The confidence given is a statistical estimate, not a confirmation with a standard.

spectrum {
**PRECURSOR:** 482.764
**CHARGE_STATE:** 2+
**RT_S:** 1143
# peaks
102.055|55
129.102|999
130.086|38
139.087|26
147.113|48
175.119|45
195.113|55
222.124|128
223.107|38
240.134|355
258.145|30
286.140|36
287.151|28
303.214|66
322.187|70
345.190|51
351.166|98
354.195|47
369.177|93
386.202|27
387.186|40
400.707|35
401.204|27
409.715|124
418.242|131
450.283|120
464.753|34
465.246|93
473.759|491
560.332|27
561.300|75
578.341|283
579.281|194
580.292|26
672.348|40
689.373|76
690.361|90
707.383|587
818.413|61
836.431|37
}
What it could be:
1) EKEQFRK - 90%
PTMs: none
Formula: C42H69N13O13
Backbone bonds with an ion: 6 of 6
Precursor neutral mass: 963.513 Da
Marked peaks: 129.102 -> y1-H2O | 707.383 -> y5 | 473.759 -> prec-H2O 2+ | 240.134 -> b2-H2O | 578.341 -> y4 | 418.242 -> y6 2+ | 409.715 -> b6 2+ | 450.283 -> y3 | 369.177 -> b3-H2O | 690.361 -> y5-NH3 | 689.373 -> y5-H2O | 303.214 -> y2 | 818.413 -> b6 | 102.055 -> a1 | 345.190 -> y5-H2O 2+ | 147.113 -> y1 | 354.195 -> y5 2+ | 387.186 -> b3 | 130.086 -> y1-NH3 | 400.707 -> b6-H2O 2+ | 258.145 -> b2 | 560.332 -> y4-H2O | 386.202 -> int. KEQ

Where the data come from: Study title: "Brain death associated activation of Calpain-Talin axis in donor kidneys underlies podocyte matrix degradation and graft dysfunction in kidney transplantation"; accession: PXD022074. In terms of species, the sample is from Homo sapiens. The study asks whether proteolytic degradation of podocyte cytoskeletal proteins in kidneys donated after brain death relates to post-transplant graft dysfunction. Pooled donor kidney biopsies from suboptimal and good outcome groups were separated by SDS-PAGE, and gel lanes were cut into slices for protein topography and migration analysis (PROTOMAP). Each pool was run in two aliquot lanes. Sample conditions: run type: fraction series; material: kidney cortex biopsy, pooled; fraction: gel slice 17. The proteins had been digested by trypsin. Instrument for these spectra: Q Exactive HF.